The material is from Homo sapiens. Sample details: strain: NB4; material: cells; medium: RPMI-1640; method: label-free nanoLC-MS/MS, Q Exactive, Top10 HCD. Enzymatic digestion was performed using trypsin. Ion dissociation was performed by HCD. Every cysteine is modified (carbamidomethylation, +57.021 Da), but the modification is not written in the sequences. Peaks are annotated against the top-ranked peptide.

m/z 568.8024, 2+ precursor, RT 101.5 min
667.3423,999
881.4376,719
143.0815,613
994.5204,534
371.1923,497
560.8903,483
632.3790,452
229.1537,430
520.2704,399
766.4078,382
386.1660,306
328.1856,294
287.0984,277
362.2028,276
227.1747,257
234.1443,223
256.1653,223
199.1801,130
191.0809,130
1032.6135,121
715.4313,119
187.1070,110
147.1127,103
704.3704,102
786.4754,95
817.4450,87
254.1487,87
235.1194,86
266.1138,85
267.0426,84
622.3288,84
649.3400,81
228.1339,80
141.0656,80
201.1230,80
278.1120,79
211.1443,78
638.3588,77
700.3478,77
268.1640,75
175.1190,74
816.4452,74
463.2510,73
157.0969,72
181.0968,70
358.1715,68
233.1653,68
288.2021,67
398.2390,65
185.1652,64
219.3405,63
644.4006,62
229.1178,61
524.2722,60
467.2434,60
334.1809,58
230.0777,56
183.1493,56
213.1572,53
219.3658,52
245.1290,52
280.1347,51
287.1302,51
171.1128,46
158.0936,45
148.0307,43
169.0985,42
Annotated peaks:
  143.08 b1
  147.11 y1
  201.12 internal LD-CO
  229.12 internal LD
  234.14 y2
  256.17 b2
  328.19 internal LDV
  362.20 y4
  371.19 b3
  463.25 y5
  520.27 y6
  667.34 y7
  766.41 y8
  881.44 y9
  994.52 y10
Putative peptide: (carb)-VLDVFGTGASK
Match confidence: 99%
Modifications: carbamylation on the N-terminus
Elemental formula: C50H81N13O17
Precursor error: +2.6 ppm
Cleavages seen: 9 of 10
From protein: Transmembrane protein 135 (TMEM135, Q86UB9)
Location: 423-433
Species: Homo sapiens
Measured neutral mass: 1135.590 Da
Order not fixed by the main ion series: G8-A9